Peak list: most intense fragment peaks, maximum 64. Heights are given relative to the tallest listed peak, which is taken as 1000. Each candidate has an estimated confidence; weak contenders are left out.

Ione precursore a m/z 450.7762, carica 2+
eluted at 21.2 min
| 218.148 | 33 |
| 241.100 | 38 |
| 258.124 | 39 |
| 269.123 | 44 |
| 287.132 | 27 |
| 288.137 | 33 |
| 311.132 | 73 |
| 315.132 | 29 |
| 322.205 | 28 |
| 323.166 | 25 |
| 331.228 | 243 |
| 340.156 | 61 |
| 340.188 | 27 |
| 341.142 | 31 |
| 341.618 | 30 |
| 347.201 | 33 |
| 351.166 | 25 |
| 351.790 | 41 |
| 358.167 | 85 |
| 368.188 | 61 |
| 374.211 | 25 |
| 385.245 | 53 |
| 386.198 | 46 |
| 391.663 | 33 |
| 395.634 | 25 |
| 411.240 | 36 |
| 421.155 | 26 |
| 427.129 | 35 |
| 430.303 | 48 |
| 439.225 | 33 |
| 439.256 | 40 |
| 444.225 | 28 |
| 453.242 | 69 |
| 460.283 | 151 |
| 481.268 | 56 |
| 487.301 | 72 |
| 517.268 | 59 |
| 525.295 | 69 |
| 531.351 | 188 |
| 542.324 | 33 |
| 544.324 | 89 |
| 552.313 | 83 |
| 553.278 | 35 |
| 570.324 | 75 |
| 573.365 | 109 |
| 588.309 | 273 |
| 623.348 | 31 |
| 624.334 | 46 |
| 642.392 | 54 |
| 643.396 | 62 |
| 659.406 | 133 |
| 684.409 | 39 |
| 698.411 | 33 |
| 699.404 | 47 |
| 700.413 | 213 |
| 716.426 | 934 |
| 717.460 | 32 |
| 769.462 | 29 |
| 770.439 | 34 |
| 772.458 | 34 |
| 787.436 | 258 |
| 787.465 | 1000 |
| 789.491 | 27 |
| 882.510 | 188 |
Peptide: IAGQTVLAK
Estimated confidence: 0.99
Mods: none
Error: -6.8 ppm
Neutral mass: 899.538 Da
Specificity: one end was not made by the enzyme
Peak identities:
y2: 218.148
GQT-H2O internal: 269.123
GQT internal: 287.132
y3: 331.228
TVLA internal: 385.245
y4: 430.303
b5-H2O: 453.242
y5: 531.351
a6: 542.324
b6-H2O: 552.313
b6: 570.324
y6-NH3: 642.392
y6: 659.406
y7-H2O: 698.411
y7-NH3: 699.404
y7: 716.426
y8-H2O: 769.462
y8-NH3: 770.439
y8: 787.465

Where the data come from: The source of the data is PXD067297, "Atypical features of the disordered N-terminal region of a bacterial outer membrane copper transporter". Species sampled: Caulobacter vibrioides NA1000. The sample: strain: NA1000; medium: PYE. The proteins had been digested by trypsin. Instrument for these spectra: timsTOF Pro.